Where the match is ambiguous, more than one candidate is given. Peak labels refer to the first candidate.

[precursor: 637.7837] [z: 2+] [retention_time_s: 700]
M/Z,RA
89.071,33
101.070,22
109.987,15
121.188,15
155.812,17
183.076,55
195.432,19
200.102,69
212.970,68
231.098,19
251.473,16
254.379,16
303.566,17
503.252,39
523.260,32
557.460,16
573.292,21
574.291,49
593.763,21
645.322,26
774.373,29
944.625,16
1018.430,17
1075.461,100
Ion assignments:
503.252  y5
574.291  y6 +A
645.322  y7 +A
774.373  y8 +E
1018.430  y10 +DE
1075.461  y11 +G
200.102  b2 +AQ
593.763  y12-NH3++
183.076  b2-NH3
101.070  Q immonium
Hits:
* AQGDEEAAGEAAR (99%)
PTMs: none | Elemental formula: C49H79N17O23 | Precursor error: -0.5 ppm | Share of listed intensity explained: 57% | Bond coverage: 6 of 12 | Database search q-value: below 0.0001 | Protein match: RNA-directed DNA polymerase (EXOC3L2, A0AAA9RVT1) | Position in protein: 115-127 | Taxon: Bos taurus | Neutral mass: 1273.553 Da | Residues the ladder does not order: A1-Q2, D4-E5, G9-R13

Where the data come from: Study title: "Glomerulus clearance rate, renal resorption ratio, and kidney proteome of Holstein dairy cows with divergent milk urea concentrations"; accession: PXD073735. Species: Bos taurus. The sample: strain: German Holstein; material: kidney cortex and medulla; medium: total mixed ration, 15% crude protein. enzyme=trypsin. Instrument for these spectra: Q Exactive HF.